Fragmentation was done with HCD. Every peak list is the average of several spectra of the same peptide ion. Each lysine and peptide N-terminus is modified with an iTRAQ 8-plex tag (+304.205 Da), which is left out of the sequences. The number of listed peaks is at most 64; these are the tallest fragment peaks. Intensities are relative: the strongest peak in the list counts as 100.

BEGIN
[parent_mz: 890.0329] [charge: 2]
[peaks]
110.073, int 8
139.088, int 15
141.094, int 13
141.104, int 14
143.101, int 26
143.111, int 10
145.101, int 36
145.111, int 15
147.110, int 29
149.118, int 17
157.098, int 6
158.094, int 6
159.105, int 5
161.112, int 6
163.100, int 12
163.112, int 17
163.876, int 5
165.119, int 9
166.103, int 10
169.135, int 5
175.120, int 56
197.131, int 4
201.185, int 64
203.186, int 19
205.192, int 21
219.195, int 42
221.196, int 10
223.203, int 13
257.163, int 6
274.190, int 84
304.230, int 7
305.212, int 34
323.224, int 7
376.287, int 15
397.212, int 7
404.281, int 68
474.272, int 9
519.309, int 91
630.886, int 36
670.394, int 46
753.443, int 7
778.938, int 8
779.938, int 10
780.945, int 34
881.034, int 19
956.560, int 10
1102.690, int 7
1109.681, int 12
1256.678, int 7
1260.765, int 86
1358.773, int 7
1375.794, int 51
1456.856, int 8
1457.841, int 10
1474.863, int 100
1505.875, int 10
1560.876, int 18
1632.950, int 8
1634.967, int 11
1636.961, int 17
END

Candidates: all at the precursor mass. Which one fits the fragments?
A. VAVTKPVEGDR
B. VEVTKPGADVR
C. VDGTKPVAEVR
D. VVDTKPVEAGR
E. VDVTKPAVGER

C - VDGTKPVAEVR.

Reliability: 99%
Ion assignments:
158.094,y1-NH3
169.135,PV-CO internal
175.120,y1
197.131,PV internal
257.163,y2-NH3
274.190,y2
305.212,cleaved tag
376.287,a1
397.212,PVAE internal
404.281,b1
474.272,y4
519.309,b2
630.886,y9(2+)
670.394,y6
753.443,b9(2+)
881.034,p-H2O(2+)
1102.690,y7
1109.681,b5
1260.765,y9
1358.773,y10-NH3
1375.794,y10
1505.875,b9